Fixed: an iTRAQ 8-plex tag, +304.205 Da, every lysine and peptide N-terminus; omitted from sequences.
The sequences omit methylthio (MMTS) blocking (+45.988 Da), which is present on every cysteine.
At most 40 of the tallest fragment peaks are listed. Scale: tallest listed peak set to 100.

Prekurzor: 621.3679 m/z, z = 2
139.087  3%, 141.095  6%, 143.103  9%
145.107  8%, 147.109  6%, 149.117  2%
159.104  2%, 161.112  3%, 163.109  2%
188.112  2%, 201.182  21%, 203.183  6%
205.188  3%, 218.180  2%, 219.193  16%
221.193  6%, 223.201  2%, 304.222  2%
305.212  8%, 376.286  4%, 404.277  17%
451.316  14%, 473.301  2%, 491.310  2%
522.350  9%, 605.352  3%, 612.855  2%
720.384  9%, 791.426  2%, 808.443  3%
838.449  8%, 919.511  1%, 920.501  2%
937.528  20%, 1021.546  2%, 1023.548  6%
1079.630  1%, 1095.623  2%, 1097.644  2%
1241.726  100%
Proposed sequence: VSGGGEK (90%)
PTMs: only the fixed ones
Monoisotopic mass: 1240.7237 Da
Precursor error: -2.0 ppm
Intensity explained: 51%
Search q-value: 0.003
Protein match: Unconventional myosin-If (MYO1F, O00160)
Location: 130-136
Neutral mass: 1240.721 Da
Residues whose order the peaks leave open: G5-E6
Interpreted peaks: 1241.726 -> prec, 404.277 -> b1, 451.316 -> y1, 838.449 -> y6, 305.212 -> intact tag, 376.286 -> a1, 605.352 -> b4, 612.855 -> prec-NH3++, 791.426 -> b6, 473.301 -> b2-H2O, 491.310 -> b2

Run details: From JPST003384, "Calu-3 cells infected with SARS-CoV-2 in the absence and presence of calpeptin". This sample is of Homo sapiens origin. Experimental condition: strain: Calu-3; material: cells. Proteolysis: trypsin. The data come from TripleTOF 5600.